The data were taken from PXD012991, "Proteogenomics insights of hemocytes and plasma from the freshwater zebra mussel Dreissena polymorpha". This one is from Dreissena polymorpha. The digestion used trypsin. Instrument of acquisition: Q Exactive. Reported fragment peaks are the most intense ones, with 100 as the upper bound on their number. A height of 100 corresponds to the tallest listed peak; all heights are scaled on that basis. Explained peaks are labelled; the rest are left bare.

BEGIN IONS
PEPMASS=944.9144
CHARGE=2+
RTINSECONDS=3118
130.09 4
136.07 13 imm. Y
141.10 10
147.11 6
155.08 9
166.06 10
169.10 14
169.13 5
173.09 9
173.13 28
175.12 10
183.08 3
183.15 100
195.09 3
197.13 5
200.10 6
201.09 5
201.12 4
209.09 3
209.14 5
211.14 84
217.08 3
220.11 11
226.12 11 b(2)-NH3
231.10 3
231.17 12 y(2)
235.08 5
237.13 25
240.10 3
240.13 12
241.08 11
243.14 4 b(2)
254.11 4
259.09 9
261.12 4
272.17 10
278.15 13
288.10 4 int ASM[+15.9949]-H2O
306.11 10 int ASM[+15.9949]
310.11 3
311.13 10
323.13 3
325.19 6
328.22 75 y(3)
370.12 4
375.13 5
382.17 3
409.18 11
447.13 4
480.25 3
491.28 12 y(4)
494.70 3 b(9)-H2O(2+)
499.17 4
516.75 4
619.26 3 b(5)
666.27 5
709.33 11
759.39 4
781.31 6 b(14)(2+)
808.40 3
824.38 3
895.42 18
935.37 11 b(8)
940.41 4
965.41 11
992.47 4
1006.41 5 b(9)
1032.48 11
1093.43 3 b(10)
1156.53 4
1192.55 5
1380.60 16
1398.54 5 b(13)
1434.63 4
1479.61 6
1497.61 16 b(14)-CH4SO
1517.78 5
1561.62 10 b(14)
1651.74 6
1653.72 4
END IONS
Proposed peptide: NKDNM[+15.9949]C[+57.0215]GVASM[+15.9949]ASYPIV [0.50]; else NKDNM[+15.9949]C[+57.0215]GVASM[+15.9949]ASYPLV [0.50]
These differ only by I and L, which have the same mass.
Precursor neutral mass: 1887.814 Da